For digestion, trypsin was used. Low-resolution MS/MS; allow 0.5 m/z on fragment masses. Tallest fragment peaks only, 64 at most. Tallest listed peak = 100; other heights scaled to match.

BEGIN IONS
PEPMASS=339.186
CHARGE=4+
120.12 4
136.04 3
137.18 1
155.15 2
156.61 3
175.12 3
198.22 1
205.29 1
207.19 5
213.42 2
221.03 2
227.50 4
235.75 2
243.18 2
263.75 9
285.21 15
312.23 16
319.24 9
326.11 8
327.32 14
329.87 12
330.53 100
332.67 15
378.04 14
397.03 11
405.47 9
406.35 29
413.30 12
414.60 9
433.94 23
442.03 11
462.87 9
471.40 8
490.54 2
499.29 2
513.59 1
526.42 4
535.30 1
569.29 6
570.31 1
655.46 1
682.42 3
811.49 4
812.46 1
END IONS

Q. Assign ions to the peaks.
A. 312.23 y2 | 285.21 b2 | 413.30 y3 | 263.75 y4^2 | 319.24 y5-18^2 | 414.60 b7^2 | 471.40 b4 or b8^2 | 569.29 b5-17 | 207.19 y3^2 | 811.49 b7-17 | 526.42 y4 | 156.61 y2^2 | 175.12 y1 | 682.42 b6-17 | 812.46 b7-17+i | 570.31 b5-17+i | 655.46 y5

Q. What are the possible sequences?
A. KRGEDIELTHR
ID confidence: near certain, 99%

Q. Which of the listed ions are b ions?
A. b2 and b7.

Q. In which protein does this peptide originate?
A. Transcriptional regulatory protein WalR (walR, A6QD57), residues 151 to 161.